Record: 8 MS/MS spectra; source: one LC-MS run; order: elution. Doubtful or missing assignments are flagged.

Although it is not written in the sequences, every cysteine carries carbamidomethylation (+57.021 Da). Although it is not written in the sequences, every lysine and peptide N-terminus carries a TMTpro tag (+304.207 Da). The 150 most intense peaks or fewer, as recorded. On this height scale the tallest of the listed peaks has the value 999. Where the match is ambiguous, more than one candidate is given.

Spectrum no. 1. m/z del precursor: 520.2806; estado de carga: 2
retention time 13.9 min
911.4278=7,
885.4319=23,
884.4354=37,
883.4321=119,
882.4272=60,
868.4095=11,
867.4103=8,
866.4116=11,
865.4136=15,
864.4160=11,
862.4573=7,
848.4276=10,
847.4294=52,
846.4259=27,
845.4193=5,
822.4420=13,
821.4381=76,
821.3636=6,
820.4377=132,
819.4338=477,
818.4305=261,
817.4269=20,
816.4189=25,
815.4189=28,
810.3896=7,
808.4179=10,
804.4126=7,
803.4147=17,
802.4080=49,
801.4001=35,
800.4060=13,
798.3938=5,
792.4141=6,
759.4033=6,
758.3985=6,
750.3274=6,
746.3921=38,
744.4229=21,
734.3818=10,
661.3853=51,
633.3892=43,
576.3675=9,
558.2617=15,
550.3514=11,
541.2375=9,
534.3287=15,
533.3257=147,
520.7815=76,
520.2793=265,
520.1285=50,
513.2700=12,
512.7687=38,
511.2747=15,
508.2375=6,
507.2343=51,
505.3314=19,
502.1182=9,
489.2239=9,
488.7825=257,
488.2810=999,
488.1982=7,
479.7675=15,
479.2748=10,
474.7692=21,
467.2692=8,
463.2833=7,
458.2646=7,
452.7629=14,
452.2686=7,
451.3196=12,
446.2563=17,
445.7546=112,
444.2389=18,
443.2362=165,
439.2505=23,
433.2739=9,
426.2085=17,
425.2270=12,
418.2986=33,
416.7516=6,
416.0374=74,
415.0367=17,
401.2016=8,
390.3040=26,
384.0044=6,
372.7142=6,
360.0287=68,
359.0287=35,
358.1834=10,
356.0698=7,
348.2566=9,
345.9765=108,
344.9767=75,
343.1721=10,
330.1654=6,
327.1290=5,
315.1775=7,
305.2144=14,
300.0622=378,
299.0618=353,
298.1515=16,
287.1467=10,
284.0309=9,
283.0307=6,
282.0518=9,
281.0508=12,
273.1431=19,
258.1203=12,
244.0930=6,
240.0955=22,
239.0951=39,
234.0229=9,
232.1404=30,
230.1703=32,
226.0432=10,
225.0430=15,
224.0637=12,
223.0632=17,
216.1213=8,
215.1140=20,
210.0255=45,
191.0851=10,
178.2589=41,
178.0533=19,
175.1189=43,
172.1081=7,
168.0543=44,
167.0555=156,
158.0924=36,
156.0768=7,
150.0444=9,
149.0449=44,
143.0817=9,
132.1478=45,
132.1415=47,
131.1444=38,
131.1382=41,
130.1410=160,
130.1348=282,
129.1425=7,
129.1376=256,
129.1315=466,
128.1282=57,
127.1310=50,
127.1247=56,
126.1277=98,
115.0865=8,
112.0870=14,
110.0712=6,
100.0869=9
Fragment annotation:
  488.2810 p-CH4SO(2+)
  129.1315 reporter
  130.1348 reporter
  520.2793 p(2+)
  488.7825 p-CH4SO(2+)+i
  129.1376 reporter
  443.2362 y(5)-CH4SO
  130.1410 reporter
  533.3257 b(2)
  126.1277 reporter
  520.7815 p(2+)+i
  128.1282 reporter
  127.1247 reporter
  847.4294 b(6)-H2O
  507.2343 y(5)
  127.1310 reporter
  132.1415 reporter
  132.1478 reporter
  175.1189 y(1)
  131.1382 reporter
  131.1444 reporter
  158.0924 y(1)-NH3
  418.2986 b(1)
  232.1404 y(2)
  390.3040 a(1)
  744.4229 b(5)-CH4SO
  215.1140 y(2)-NH3
  505.3314 a(2)
  444.2389 y(5)-CH4SO+i
  534.3287 b(2)+i
  511.2747 p-H2O(2+)
  558.2617 y(6)-CH4SO
  112.0870 imm(R-NH3)
  305.2144 tag ion
  343.1721 y(4)-NH3
  848.4276 b(6)-H2O+i
  808.4179 b(5)
  129.1425 reporter
  508.2375 y(5)+i
Sequence: LDM[+15.9949]GAGR, probability 0.45 or other, probability 0.55
Precursor neutral mass: 1038.547 Da

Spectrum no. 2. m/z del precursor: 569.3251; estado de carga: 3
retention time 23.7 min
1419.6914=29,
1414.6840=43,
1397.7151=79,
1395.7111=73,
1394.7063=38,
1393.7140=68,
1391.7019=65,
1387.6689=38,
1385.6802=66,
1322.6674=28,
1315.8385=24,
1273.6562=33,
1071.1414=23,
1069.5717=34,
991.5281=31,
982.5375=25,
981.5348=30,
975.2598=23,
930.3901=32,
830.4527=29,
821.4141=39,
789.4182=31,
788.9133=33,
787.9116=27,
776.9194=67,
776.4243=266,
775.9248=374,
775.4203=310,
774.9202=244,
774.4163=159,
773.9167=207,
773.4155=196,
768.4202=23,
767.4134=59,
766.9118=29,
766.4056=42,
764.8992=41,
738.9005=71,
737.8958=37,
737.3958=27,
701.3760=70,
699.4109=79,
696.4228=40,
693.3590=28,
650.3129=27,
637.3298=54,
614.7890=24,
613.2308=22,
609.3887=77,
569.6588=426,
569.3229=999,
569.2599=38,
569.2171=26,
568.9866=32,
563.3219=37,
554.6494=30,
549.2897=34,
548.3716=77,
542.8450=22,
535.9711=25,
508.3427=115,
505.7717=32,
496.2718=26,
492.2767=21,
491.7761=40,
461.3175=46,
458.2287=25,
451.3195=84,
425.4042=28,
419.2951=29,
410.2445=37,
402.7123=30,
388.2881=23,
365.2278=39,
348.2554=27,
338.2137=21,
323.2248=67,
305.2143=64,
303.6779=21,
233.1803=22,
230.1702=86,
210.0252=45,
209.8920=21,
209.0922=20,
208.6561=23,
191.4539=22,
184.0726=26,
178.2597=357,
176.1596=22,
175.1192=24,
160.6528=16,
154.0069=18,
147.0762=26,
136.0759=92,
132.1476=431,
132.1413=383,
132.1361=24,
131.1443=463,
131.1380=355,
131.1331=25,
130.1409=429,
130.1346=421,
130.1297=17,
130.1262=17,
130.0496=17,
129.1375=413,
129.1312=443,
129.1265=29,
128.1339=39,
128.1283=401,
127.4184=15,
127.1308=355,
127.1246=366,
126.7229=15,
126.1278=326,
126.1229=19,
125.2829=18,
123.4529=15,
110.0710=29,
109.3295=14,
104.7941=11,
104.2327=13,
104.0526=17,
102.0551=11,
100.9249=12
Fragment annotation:
  569.3229 p(3+)
  131.1443 reporter
  129.1312 reporter
  132.1476 reporter
  130.1409 reporter
  569.6588 p(3+)+i
  130.1346 reporter
  129.1375 reporter
  128.1283 reporter
  132.1413 reporter
  127.1246 reporter
  131.1380 reporter
  127.1308 reporter
  126.1278 reporter
  508.3427 y(2)
  136.0759 imm(Y)
  451.3195 y(1)
  699.4109 b(4)-NH3
  609.3887 y(3)
  305.2143 tag ion
  461.3175 b(1)
  696.4228 y(4)
  128.1339 reporter
  563.3219 p-H2O(3+)
  549.2897 b(7)(2+)
  505.7717 b(6)(2+)
  830.4527 b(5)-NH3
  129.1265 reporter
  131.1331 reporter
  132.1361 reporter
  126.1229 reporter
  130.1297 reporter
  104.0526 imm(M)
Sequence: RPASMYSTGK, probability 0.70 or other, probability 0.30
Precursor neutral mass: 1704.953 Da

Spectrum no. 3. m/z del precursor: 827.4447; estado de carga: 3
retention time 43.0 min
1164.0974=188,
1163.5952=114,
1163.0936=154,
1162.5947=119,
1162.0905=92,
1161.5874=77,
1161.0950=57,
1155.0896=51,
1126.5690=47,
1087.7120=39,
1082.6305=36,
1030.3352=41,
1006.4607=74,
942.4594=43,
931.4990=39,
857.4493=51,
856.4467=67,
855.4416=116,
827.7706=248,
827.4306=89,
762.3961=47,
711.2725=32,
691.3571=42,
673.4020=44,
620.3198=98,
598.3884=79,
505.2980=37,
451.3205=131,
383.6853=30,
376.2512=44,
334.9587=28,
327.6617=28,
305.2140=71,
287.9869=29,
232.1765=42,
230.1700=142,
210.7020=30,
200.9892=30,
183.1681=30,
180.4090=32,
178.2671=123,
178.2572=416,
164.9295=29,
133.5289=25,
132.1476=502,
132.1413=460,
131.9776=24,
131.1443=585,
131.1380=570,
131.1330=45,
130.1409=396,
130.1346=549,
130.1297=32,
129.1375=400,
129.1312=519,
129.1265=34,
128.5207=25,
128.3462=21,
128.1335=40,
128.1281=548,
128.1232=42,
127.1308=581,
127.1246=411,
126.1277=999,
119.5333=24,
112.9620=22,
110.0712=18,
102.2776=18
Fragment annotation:
  126.1277 reporter
  131.1443 reporter
  127.1308 reporter
  131.1380 reporter
  130.1346 reporter
  128.1281 reporter
  129.1312 reporter
  132.1476 reporter
  132.1413 reporter
  127.1246 reporter
  129.1375 reporter
  130.1409 reporter
  451.3205 y(1)
  620.3198 b(3)
  598.3884 y(2)
  1006.4607 b(7)
  305.2140 tag ion
  762.3961 b(5)
  131.1330 reporter
  376.2512 b(1)
  673.4020 y(6)(2+)
  128.1232 reporter
  691.3571 b(4)
  128.1335 reporter
  1087.7120 y(4)
  505.2980 b(2)
  129.1265 reporter
  130.1297 reporter
Sequence: AEDAAEDEEEGKFK, probability 0.90
Theoretical neutral mass: 2479.2900 Da
Precursor neutral mass: 2479.312 Da

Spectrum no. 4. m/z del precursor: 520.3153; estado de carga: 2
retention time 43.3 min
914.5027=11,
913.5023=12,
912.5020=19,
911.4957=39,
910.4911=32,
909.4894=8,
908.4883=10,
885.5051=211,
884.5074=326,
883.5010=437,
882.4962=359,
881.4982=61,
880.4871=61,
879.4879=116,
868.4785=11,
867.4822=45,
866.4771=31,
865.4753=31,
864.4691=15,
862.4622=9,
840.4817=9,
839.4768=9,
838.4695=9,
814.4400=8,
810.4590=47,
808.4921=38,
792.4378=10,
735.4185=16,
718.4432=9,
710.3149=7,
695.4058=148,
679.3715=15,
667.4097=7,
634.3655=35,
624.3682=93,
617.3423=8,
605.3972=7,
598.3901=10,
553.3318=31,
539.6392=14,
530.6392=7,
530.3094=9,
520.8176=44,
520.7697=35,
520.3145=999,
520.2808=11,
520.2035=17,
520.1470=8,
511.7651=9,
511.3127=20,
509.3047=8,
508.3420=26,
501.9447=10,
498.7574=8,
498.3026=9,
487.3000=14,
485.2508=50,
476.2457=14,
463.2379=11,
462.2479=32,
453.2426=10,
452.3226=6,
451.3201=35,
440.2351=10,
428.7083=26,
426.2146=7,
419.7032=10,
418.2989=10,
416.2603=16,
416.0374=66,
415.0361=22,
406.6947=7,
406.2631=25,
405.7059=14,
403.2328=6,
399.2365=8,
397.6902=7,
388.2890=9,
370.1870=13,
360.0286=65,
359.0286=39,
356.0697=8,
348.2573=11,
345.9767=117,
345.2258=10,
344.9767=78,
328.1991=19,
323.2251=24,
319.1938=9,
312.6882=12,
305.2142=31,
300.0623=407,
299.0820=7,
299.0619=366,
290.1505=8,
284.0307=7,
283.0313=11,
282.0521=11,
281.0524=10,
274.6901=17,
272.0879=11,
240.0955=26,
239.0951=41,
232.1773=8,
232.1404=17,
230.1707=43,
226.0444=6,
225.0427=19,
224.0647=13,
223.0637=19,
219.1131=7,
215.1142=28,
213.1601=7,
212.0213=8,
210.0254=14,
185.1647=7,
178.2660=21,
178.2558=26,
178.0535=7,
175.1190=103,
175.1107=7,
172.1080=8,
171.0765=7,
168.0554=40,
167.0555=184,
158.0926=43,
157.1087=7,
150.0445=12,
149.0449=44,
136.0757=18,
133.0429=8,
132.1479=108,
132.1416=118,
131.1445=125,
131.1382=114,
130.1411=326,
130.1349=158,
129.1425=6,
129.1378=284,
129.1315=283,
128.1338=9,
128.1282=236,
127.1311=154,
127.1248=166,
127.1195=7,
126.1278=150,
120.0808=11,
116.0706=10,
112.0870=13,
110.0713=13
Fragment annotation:
  520.3145 p(2+)
  130.1411 reporter
  129.1378 reporter
  129.1315 reporter
  128.1282 reporter
  127.1248 reporter
  130.1349 reporter
  127.1311 reporter
  126.1278 reporter
  695.4058 b(4)
  131.1445 reporter
  132.1416 reporter
  131.1382 reporter
  132.1479 reporter
  175.1190 y(1)
  624.3682 b(3)
  520.8176 p(2+)+i
  158.0926 y(1)-NH3
  808.4921 b(5)
  634.3655 y(6)
  553.3318 b(2)
  305.2142 tag ion
  215.1142 y(2)-NH3
  406.2631 b(1)
  511.3127 p-H2O(2+)
  328.1991 y(3)-NH3
  232.1404 y(2)
  416.2603 y(4)
  487.3000 y(5)
  112.0870 imm(R-NH3)
  120.0808 imm(F)
  345.2258 y(3)
  128.1338 reporter
  617.3423 y(6)-NH3
  399.2365 y(4)-NH3
  157.1087 y(1)-H2O
  667.4097 a(4)
  127.1195 reporter
  129.1425 reporter
Sequence: TFAALGR, probability 0.85 or other, probability 0.15
Theoretical neutral mass: 1038.6147 Da
Precursor neutral mass: 1038.616 Da

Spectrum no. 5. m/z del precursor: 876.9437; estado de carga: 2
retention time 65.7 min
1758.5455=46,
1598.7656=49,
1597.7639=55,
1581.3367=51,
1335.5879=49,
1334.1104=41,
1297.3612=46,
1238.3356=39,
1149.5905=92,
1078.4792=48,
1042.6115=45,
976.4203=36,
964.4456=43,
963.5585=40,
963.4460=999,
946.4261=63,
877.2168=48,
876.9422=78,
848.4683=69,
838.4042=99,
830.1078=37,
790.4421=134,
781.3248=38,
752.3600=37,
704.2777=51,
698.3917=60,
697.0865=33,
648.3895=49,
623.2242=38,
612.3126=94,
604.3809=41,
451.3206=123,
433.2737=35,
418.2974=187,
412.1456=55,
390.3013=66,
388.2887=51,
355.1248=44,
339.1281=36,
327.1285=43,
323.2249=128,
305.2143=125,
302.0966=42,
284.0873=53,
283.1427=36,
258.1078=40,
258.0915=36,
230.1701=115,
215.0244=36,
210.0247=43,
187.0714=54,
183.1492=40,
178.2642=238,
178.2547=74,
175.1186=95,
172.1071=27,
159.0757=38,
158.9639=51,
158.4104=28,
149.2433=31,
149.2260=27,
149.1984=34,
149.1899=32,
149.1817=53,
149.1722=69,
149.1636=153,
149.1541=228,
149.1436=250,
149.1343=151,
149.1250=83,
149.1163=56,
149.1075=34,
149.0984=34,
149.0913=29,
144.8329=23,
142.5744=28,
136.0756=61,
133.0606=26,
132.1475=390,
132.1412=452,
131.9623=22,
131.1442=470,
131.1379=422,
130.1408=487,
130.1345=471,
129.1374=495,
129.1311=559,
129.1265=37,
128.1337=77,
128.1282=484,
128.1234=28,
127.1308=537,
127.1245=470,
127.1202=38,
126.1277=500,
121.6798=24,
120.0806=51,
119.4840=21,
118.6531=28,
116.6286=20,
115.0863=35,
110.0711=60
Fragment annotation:
  963.4460 y(9)
  129.1311 reporter
  127.1308 reporter
  126.1277 reporter
  129.1374 reporter
  130.1408 reporter
  128.1282 reporter
  130.1345 reporter
  127.1245 reporter
  131.1442 reporter
  132.1412 reporter
  131.1379 reporter
  132.1475 reporter
  418.2974 b(1)
  790.4421 b(4)
  305.2143 tag ion
  175.1186 y(1)
  876.9422 p(2+)
  128.1337 reporter
  390.3013 a(1)
  946.4261 y(9)-NH3
  120.0806 imm(F)
  1335.5879 y(12)
  1078.4792 y(10)
  964.4456 y(9)+i
  604.3809 b(2)
  127.1202 reporter
  129.1265 reporter
  128.1234 reporter
Sequence: LWADPGAQACFGR, probability 0.55 or other, probability 0.45
Precursor neutral mass: 1751.873 Da

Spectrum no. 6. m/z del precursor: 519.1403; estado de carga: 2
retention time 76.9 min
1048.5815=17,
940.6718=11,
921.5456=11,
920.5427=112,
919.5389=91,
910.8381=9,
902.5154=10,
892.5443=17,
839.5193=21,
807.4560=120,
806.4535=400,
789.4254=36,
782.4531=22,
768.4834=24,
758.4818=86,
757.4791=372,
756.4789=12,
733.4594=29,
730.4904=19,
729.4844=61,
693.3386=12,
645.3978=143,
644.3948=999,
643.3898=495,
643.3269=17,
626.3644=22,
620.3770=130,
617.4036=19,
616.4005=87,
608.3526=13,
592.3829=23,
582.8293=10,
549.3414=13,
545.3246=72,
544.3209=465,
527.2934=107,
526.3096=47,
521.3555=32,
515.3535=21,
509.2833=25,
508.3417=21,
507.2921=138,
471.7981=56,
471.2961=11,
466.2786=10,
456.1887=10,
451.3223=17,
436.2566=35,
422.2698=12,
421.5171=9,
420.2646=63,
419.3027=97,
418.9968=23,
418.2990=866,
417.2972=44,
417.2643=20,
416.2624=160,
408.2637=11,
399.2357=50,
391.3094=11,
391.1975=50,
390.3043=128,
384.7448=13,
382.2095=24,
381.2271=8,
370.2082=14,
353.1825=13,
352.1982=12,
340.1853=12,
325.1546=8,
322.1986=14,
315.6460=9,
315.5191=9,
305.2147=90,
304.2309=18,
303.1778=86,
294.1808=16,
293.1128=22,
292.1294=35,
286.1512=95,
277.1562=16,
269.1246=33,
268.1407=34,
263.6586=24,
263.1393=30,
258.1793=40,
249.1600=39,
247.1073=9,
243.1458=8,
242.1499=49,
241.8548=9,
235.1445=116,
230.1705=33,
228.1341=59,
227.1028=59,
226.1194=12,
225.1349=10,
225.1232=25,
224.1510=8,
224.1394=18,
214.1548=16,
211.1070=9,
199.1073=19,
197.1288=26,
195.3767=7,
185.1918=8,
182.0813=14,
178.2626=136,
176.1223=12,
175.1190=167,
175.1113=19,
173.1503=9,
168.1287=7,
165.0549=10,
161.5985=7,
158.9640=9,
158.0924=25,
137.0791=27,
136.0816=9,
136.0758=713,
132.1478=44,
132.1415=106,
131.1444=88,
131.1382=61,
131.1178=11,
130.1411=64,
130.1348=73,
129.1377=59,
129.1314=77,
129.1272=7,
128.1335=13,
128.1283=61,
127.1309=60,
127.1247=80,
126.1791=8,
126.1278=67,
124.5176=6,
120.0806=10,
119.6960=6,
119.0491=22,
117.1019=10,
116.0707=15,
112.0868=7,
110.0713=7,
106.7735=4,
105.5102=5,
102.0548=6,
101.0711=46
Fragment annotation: -
Sequence: unassigned
Precursor neutral mass: 1036.266 Da

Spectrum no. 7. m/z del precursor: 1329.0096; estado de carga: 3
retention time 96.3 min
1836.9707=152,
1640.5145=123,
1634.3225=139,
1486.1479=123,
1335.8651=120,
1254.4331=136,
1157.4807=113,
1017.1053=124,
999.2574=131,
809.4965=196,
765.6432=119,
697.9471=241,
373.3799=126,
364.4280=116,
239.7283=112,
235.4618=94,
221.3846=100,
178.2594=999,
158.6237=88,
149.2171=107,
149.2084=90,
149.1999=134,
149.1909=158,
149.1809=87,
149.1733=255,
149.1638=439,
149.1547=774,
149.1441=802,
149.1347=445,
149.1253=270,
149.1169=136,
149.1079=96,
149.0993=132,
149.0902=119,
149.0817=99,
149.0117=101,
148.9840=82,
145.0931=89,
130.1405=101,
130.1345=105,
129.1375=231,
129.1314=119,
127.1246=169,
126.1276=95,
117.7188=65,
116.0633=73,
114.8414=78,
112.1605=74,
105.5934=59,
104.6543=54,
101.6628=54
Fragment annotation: -
Sequence: none found
Precursor neutral mass: 3984.007 Da

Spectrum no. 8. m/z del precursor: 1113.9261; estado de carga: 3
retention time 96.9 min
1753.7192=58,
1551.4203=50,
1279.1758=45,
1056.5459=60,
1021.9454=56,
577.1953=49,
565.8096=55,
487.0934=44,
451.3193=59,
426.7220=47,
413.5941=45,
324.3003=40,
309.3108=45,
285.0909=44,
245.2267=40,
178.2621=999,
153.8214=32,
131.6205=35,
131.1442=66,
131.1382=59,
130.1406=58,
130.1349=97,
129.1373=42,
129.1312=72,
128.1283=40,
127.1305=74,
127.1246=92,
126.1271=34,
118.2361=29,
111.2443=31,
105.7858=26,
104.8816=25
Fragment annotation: -
Sequence: none found
Precursor neutral mass: 3338.756 Da

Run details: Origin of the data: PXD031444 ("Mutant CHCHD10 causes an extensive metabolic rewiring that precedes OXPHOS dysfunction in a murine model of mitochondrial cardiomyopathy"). The sample was prepared from Mus musculus. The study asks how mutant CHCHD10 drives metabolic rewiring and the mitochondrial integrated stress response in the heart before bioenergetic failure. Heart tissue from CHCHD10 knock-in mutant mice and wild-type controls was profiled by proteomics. Sample conditions: material: heart. The enzyme used for digestion was trypsin. Spectra were recorded on Orbitrap Fusion Lumos using HCD fragmentation.